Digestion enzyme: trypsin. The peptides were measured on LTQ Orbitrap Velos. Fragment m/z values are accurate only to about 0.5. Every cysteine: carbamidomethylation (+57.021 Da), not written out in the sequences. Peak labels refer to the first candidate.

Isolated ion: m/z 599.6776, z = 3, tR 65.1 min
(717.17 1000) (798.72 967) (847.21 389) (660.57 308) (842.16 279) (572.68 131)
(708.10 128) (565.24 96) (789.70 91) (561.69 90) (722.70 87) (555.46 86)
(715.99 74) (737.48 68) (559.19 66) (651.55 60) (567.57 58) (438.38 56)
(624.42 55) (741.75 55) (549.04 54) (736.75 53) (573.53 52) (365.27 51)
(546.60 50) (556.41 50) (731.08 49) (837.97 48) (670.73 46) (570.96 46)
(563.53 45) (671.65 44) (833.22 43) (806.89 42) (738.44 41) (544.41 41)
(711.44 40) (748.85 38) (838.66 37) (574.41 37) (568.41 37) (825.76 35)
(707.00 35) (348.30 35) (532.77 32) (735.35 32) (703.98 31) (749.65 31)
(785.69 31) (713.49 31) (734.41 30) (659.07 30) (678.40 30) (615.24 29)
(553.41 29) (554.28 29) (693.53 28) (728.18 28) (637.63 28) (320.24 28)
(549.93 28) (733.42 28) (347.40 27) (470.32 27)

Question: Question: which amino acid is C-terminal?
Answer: Lysine, symbol K.

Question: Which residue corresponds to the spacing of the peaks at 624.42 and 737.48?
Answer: Spacing 113.06 -> leucine or isoleucine (L/I), residue mass 113.08.

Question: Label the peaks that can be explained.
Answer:
- 438.38: y3 +KYK
- 553.41: y4 +D
- 624.42: y5 +A
- 737.48: y6 +L
- 660.57: y11(2+)
- 717.17: y12(2+) +L
- 798.72: y13(2+) +Y
- 842.16: y14(2+) +S
- 365.27: b3 +NSY
- 708.10: y12-H2O(2+)
- 789.70: y13-H2O(2+)
- 738.44: y6 13C

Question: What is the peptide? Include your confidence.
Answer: NSYLEVLLKLADKYK, probability 99%

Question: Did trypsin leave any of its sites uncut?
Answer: 2 missed: after K9 and K13.

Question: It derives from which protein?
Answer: Protein disulfide-isomerase A6 (PDIA6, A6QNL5), residues 327 to 341 (not unique: other genes encoding it, 1).

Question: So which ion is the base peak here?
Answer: Peak m/z 717.17 -> y12(2+): the last 12 residues (LEVLLKLADKYK), charge 2+.